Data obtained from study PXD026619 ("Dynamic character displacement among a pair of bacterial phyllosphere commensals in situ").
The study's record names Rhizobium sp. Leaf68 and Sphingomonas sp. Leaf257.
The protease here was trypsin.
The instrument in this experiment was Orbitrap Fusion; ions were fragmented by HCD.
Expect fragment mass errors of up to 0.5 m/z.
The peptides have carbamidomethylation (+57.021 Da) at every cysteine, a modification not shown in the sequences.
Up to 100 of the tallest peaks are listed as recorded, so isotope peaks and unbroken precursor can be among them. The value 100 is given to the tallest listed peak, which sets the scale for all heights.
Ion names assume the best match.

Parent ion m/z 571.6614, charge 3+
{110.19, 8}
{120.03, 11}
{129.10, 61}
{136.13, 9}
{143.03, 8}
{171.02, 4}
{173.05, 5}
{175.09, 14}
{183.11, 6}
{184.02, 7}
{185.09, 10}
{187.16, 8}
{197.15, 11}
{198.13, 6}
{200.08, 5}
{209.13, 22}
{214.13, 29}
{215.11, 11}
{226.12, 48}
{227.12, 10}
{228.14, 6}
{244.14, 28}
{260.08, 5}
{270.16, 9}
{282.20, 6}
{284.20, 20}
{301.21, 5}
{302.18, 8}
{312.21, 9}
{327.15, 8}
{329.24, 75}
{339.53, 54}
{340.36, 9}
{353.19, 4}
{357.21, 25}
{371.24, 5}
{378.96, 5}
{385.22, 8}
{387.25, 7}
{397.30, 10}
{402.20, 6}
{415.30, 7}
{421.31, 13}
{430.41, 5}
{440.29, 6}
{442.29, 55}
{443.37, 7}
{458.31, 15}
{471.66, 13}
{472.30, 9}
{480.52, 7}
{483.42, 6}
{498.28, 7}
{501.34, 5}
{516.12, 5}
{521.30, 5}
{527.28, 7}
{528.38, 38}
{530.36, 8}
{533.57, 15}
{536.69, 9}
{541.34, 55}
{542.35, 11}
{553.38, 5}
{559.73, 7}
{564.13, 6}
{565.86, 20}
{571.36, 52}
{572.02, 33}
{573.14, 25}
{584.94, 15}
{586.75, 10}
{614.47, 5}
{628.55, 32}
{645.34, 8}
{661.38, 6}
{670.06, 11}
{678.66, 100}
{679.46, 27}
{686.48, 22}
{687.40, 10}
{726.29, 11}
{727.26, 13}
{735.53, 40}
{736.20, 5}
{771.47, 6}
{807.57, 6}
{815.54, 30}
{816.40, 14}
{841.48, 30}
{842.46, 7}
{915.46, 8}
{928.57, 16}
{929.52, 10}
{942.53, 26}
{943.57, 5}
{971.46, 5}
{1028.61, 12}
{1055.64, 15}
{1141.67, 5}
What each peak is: 175.09 y1 +R | 329.24 y3 +PG | 442.29 y4 +I | 541.34 y5 +V | 841.48 y7 +YH | 421.31 y7²⁺ | 942.53 y8 +T | 471.66 y8²⁺ | 1055.64 y9 +L | 528.38 y9²⁺ | 584.94 y10²⁺ +I | 628.55 y11²⁺ +S | 735.53 y13²⁺ +LT | 533.57 y14³⁺ +K | 244.14 b2 +DK | 357.21 b3 +L | 458.31 b4 +T | 771.47 b7 +SIL | 586.75 b10²⁺ +TYH | 214.13 y2-H2O | 312.21 y3-NH3 | 661.38 y6-NH3 | 670.06 y12-H2O²⁺ | 226.12 b2-H2O | 440.29 b4-H2O | 527.28 b5-H2O | 678.66 y12²⁺ or y6 | 565.86 precursor-H2O³⁺ | 110.19 immonium H | 136.13 immonium Y | 443.37 y4 13C | 542.35 y5 13C | 842.46 y7 13C | 943.57 y8 13C
Top candidate: DKLTSILTYHVIPGR (99%)
Theoretical neutral mass: 1711.9621 Da
Precursor error: +0.2 ppm
Explained intensity: 51%
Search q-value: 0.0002
Observed mass: 1711.962 Da
Residues whose order the peaks leave open: Y9-H10, P13-G14